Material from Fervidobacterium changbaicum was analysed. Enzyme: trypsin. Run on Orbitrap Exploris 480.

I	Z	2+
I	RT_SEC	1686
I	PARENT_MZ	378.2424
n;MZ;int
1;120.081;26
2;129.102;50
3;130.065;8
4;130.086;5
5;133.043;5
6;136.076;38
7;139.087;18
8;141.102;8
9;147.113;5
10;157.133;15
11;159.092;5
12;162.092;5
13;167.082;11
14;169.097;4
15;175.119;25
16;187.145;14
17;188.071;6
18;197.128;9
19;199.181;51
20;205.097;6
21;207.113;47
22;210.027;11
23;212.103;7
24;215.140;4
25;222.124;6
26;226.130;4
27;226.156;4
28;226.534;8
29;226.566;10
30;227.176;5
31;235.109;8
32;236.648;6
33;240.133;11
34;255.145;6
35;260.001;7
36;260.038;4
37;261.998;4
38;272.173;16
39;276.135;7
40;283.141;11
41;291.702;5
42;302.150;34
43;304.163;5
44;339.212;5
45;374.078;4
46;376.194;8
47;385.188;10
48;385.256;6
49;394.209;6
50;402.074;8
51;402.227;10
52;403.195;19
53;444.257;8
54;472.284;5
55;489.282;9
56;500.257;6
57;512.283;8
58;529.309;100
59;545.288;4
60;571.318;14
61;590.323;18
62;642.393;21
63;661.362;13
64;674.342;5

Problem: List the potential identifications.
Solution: IIGPVTR
Reliability: 85%
Not ruled out: none found

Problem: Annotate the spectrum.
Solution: 175.119 is y1; 472.284 is y4; 236.648 is y4^2; 529.309 is y5; 642.393 is y6; 227.176 is b2; 512.283 is y5-NH3; 199.181 is a2

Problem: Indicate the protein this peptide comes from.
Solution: GMP synthase [glutamine-hydrolyzing] (guaA, A0AAE5XC34), residues 402 to 408.

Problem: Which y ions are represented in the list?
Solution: y1, y4, y5 and y6.

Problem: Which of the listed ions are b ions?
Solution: b2.

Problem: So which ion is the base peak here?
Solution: At m/z 529.309: y5, corresponding to the last 5 residues (GPVTR), charge 1+.